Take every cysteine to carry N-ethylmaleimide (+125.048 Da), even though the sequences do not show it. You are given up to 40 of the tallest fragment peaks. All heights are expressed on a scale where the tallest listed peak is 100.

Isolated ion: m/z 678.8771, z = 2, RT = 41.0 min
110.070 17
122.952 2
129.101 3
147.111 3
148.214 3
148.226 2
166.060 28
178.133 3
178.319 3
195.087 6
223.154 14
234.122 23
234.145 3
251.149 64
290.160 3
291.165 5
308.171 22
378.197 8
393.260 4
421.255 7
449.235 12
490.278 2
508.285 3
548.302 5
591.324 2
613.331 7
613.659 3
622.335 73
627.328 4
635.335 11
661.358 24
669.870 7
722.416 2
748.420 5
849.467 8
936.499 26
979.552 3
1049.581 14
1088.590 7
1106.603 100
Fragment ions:
- 110.070: immonium H
- 129.101: y1-18
- 147.111: y1
- 195.087: int(HG)
- 223.154: a2
- 234.145: y2
- 251.149: b2
- 290.160: b3-18
- 291.165: y3
- 308.171: b3
- 378.197: y4
- 393.260: a4
- 421.255: b4
- 449.235: y5
- 490.278: b10(2+)
- 508.285: b5
- 548.302: y6
- 591.324: b6-18
- 613.331: y13-18(2+)
- 622.335: y13(2+)
- 635.335: y7
- 669.870: prec-18(2+)
- 722.416: b7
- 748.420: y8
- 849.467: y9
- 936.499: y10
- 979.552: b10
- 1049.581: y11
- 1088.590: y12-18
- 1106.603: y12
Hits: {"IHGLSTLSVASGSK": "firm, 99%"}
Formula: C58H101N17O20
Share of listed intensity explained: 82%
Bonds covered: 13 of 13
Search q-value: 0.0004
Neutral mass: 1355.740 Da
Stretches of unproven order: none

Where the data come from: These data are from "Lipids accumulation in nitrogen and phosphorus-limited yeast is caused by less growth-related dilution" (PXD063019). The study's record names Yarrowia lipolytica and Rhodotorula toruloides. Experimental condition: strain: IFO0880; material: cells; method: label-free data-dependent acquisition, Orbitrap Fusion Lumos. Digestion protease: trypsin. Fragmentation by HCD.